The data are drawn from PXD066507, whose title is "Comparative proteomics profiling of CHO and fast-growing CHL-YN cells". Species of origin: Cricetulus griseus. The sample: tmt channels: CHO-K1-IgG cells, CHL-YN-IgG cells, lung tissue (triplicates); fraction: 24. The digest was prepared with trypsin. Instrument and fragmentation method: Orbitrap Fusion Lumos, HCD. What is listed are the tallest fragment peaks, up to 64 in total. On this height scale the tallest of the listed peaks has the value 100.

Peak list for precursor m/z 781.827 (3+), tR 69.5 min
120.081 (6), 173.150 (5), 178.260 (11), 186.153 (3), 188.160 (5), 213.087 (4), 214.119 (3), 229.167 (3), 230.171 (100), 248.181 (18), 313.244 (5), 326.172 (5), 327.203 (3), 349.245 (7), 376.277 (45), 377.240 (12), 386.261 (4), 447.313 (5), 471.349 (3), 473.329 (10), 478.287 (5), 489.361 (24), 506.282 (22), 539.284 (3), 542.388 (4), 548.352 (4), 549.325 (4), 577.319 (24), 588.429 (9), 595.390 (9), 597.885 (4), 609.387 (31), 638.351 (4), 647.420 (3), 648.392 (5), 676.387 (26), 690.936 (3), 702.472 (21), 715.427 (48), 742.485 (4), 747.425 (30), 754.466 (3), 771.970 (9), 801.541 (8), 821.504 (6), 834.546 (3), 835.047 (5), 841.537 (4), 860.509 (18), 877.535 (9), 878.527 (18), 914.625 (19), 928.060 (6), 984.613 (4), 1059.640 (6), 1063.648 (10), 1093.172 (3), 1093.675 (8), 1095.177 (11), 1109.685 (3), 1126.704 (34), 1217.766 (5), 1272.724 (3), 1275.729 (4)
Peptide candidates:
#1 [TMT6plex]-FEAVALK[TMT6plex]PDLVNVIK[TMT6plex]: near certain
Explained intensity: 79%
Bond coverage: 13 of 14
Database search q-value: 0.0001
Precursor neutral mass: 2342.459 Da
Stretches of unproven order: P8-D9
Fragment matches: [(376.277, "y1"), (489.361, "y2"), (588.429, "y3"), (702.472, "y4"), (801.541, "y5"), (914.625, "y6"), (1126.704, "y8"), (742.485, "y9^2"), (834.546, "y11^2"), (377.240, "b1"), (506.282, "b2"), (577.319, "b3"), (676.387, "b4"), (747.425, "b5"), (860.509, "b6"), (1217.766, "b7"), (609.387, "b7^2"), (715.427, "b9^2"), (771.970, "b10^2"), (821.504, "b11^2"), (878.527, "b12^2"), (928.060, "b13^2"), (471.349, "y2-18"), (1109.685, "y8-17"), (349.245, "a1"), (478.287, "a2"), (549.325, "a3"), (648.392, "a4"), (213.087, "int. PD"), (214.119, "int. VN"), (326.172, "int. PDL"), (327.203, "int. LVN"), (539.284, "int. PDLVN"), (542.388, "int. ALK[TMT6plex]"), (638.351, "int. PDLVNV"), (120.081, "imm F"), (230.171, "intact tag"), (835.047, "y11^2 13C")]